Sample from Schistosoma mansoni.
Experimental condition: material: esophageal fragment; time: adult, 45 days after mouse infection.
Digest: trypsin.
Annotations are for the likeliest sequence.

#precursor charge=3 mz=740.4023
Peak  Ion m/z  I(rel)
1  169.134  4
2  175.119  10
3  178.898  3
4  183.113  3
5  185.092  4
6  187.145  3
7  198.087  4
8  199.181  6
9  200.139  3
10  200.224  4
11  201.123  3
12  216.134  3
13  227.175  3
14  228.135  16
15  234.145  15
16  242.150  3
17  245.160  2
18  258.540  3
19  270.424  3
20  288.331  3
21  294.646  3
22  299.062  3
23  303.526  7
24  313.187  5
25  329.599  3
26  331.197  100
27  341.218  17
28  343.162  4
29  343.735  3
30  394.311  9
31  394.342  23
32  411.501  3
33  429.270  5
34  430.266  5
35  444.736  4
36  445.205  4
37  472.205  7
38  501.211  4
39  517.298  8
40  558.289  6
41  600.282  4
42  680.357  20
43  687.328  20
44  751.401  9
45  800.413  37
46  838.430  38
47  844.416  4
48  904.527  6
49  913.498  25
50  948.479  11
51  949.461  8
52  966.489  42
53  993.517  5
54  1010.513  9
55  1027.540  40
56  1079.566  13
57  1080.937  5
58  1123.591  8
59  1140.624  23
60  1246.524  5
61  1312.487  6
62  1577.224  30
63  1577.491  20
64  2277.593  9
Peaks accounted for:
234.145 y(2) +SK
331.197 y(3) +P
430.266 y(4) +V
517.298 y(5) +S
680.357 y(6) +Y
751.401 y(7) +A
838.430 y(8) +S
966.489 y(9) +Q
1079.566 y(10) +I
216.134 b(2) +SK
445.205 b(4) +ND
558.289 b(5) +L
687.328 b(6) +E
800.413 b(7) +I
913.498 b(8) +L
1027.540 b(9) +N
1140.624 b(10) +L
313.187 y(3)-18
948.479 y(9)-18
949.461 y(9)-17
1010.513 b(9)-17
1123.591 b(10)-17
185.092 int. PS
199.181 int. IL-28
200.139 int. LN-28
227.175 int. IL
228.135 int. LN
242.150 int. IQ
341.218 int. ILN
343.162 int. NDL
472.205 int. NDLE
Peptide candidates: {"SKNDLEILNLIQSAYSVPSK": "confident"}
Modified residues: none
Chemical formula: C98H163N25O33
Monoisotopic mass: 2218.1845 Da
Mass error: +0.3 ppm
Backbone bonds with an ion: 16 of 19
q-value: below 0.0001
Measured neutral mass: 2218.185 Da
Order taken from the database: S1-K2, N3-D4, S19-K20